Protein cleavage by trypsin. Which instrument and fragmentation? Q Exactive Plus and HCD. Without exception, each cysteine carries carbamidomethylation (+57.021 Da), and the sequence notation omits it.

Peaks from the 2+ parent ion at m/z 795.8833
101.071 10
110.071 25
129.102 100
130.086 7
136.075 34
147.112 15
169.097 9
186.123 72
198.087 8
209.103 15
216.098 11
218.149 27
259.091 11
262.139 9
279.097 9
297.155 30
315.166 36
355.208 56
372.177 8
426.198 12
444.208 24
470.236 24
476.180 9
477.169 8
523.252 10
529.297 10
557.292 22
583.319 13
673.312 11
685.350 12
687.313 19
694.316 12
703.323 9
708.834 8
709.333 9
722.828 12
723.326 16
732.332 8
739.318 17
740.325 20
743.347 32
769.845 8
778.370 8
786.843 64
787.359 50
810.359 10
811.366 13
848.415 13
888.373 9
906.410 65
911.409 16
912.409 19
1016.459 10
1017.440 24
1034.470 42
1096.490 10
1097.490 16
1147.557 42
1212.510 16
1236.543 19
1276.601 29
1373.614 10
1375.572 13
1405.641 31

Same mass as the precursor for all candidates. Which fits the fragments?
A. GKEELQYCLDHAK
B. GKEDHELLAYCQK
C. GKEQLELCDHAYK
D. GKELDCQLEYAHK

GKEELQYCLDHAK, listed as A.

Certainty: near certain
Assignments:
147.11 y1
218.15 y2
355.21 y3
470.24 y4
583.32 y5
743.35 y6
372.18 y6++
906.41 y7
1034.47 y8
1147.56 y9
1276.60 y10
1405.64 y11
703.32 y11++
186.12 b2
315.17 b3
444.21 b4
557.29 b5
685.35 b6
848.42 b7
1236.54 b10
1373.61 b11
687.31 b11++
722.83 b12++
129.10 y1-H2O
130.09 y1-NH3
1016.46 y8-H2O
1017.44 y8-NH3
694.32 y11-H2O++
169.10 b2-NH3
297.16 b3-H2O
426.20 b4-H2O
529.30 a5
209.10 int HA
259.09 int EE
101.07 immonium Q
110.07 immonium H
136.08 immonium Y
723.33 b12++ isotope
Probably co-isolated: QSYDGQTASEGGFDK, charge 2, m/z 795.34; its peaks: b2 216.10, y2 262.14, y5 523.25, y8 810.36, y9 911.41, y11 1096.49